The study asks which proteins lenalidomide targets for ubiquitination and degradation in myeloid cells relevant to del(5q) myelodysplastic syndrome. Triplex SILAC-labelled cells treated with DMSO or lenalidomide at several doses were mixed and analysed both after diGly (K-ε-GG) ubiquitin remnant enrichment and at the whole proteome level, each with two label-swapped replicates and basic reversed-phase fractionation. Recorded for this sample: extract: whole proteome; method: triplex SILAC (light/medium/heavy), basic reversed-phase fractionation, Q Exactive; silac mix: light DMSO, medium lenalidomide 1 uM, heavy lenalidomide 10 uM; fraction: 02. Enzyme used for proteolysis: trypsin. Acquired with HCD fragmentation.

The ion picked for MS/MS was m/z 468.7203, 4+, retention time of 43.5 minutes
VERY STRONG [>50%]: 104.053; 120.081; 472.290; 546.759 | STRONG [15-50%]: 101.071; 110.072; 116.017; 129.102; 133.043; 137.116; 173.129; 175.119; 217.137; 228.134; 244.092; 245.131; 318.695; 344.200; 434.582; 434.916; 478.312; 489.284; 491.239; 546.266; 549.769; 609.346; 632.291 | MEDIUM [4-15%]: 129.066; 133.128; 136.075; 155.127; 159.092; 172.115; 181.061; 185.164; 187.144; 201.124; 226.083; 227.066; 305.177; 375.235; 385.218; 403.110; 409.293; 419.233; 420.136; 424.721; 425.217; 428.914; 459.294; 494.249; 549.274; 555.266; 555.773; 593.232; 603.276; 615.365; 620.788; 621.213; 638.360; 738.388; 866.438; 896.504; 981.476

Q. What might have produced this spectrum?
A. MLVQC[Carbamidomethyl]MQDQEHPSIR
Estimated probability: 99%

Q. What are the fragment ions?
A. immonium Q = 101.07, immonium M = 104.05, immonium H = 110.07, immonium C(cam) = 133.04, int(SI-CO) = 173.13, y1 = 175.12, int(SI) = 201.12, a2 = 217.14, y4-NH3++ = 228.13, int(QD) = 244.09, b2 = 245.13, y5++ = 305.18, b3 = 344.20, y3 = 375.24, int(QC[Carbamidomethyl]M) = 420.14, y7-H2O++ = 424.72, y7-NH3++ = 425.22, y4 = 472.29, y8++ = 491.24, y9-H2O++ = 546.27, y9-NH3++ = 546.76, y9++ = 555.27, y5 = 609.35, y10++ = 620.79, b5 = 632.29, y6 = 738.39, y7 = 866.44, y8 = 981.48

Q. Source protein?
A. Importin-5 (IPO5, O00410), residues 176 to 190.

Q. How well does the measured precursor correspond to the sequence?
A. Expected m/z 468.7195; deviation +1.8 ppm.

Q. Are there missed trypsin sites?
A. There are none.